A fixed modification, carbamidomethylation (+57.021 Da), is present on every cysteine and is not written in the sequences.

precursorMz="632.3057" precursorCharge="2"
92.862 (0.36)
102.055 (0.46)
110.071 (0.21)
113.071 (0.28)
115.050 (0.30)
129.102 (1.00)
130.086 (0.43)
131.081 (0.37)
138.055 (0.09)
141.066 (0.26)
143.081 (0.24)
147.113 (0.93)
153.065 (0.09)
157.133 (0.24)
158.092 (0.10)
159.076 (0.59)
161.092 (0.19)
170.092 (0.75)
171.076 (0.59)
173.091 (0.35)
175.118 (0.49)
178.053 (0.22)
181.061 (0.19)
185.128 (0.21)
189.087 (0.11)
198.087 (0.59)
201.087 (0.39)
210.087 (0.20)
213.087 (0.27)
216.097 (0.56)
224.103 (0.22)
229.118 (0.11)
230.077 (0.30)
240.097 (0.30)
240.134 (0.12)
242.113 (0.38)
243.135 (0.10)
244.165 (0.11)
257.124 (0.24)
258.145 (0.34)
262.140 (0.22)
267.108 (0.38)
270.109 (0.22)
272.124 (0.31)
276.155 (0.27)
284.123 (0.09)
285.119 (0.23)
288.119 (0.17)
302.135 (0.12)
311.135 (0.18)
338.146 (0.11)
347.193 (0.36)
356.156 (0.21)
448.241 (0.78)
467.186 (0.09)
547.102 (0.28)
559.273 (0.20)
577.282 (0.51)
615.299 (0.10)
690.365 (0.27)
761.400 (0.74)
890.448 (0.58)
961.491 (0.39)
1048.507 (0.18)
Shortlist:
- GGTSAEAIETAEK (prob. 99%)
Calculated mass: 1262.5990 Da | Cleavages seen: 11 of 12 | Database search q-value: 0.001 | Source protein: Leucine--tRNA ligase (leuS, A0A9W6LT46) | Location: 292-304 | Stretches of unproven order: none
Peak assignments:
92.862 (0.36) (?)
102.055 (0.46) (immonium E)
110.071 (0.21) (?)
113.071 (0.28) (?)
115.050 (0.30) (b2+)
129.102 (1.00) (y1-H2O+)
130.086 (0.43) (y1-NH3+)
131.081 (0.37) (?)
138.055 (0.09) (?)
141.066 (0.26) (?)
143.081 (0.24) (?)
147.113 (0.93) (y1+)
153.065 (0.09) (?)
157.133 (0.24) (?)
158.092 (0.10) (?)
159.076 (0.59) (?)
161.092 (0.19) (?)
170.092 (0.75) (?)
171.076 (0.59) (?)
173.091 (0.35) (?)
175.118 (0.49) (?)
178.053 (0.22) (?)
181.061 (0.19) (?)
185.128 (0.21) (?)
189.087 (0.11) (?)
198.087 (0.59) (b3-H2O+)
201.087 (0.39) (?)
210.087 (0.20) (?)
213.087 (0.27) (?)
216.097 (0.56) (b3+)
224.103 (0.22) (?)
229.118 (0.11) (?)
230.077 (0.30) (?)
240.097 (0.30) (?)
240.134 (0.12) (?)
242.113 (0.38) (?)
243.135 (0.10) (?)
244.165 (0.11) (?)
257.124 (0.24) (?)
258.145 (0.34) (y2-H2O+)
262.140 (0.22) (?)
267.108 (0.38) (?)
270.109 (0.22) (SAE-H2O internal)
272.124 (0.31) (AEA internal)
276.155 (0.27) (y2+)
284.123 (0.09) (ETA-H2O internal)
285.119 (0.23) (b4-H2O+)
288.119 (0.17) (SAE internal)
302.135 (0.12) (ETA internal)
311.135 (0.18) (?)
338.146 (0.11) (?)
347.193 (0.36) (y3+)
356.156 (0.21) (b5-H2O+)
448.241 (0.78) (y4+)
467.186 (0.09) (?)
547.102 (0.28) (?)
559.273 (0.20) (y5-H2O+)
577.282 (0.51) (y5+)
615.299 (0.10) (?)
690.365 (0.27) (y6+)
761.400 (0.74) (y7+)
890.448 (0.58) (y8+)
961.491 (0.39) (y9+)
1048.507 (0.18) (y10+)

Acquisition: Sample details: organism: bioreactor microbial community (Methylocystis, Pseudoxanthomonas, Meiothermus); treatment: methane with selenate as electron acceptor. The proteins had been digested by trypsin. Fragmentation: HCD; instrument: Q Exactive Plus.